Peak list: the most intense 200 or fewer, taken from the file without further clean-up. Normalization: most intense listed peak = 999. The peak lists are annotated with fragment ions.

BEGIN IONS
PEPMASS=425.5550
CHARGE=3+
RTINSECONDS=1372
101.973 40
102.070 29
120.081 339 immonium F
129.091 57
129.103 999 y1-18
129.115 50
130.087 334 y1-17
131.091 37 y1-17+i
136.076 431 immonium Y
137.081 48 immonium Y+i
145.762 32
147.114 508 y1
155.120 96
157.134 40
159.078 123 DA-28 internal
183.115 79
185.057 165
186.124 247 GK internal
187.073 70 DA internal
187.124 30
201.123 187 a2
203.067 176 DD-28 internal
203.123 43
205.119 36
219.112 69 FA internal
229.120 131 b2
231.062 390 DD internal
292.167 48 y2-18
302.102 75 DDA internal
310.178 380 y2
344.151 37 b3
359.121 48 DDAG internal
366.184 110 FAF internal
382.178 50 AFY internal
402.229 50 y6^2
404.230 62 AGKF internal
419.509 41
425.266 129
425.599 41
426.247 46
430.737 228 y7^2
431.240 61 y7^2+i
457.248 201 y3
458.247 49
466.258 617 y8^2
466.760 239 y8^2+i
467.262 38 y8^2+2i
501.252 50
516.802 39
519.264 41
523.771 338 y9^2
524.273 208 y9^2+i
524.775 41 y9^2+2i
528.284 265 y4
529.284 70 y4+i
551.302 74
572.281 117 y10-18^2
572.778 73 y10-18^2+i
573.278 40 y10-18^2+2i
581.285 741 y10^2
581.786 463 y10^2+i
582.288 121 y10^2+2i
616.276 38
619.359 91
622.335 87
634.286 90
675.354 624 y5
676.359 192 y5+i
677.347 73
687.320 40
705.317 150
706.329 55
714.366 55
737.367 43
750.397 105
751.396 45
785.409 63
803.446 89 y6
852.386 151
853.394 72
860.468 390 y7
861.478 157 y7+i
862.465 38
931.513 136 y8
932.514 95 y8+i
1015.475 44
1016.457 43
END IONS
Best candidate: IDDAGKFAFYK
Match probability: 0.99
Modifications: none; Bond coverage: 10 of 10; Measured neutral mass: 1273.643 Da

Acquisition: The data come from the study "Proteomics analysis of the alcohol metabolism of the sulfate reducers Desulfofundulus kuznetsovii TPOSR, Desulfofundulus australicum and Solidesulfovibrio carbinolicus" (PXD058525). The sample: material: cells; genotype: wild type; treatment: electron donor: ethanol; dose: 20 mM; medium: sulfate basal medium with cobalt and vitamin B12; time: mid-exponential phase. Protein cleavage by trypsin. Instrument = Orbitrap Exploris 480; fragmentation = HCD.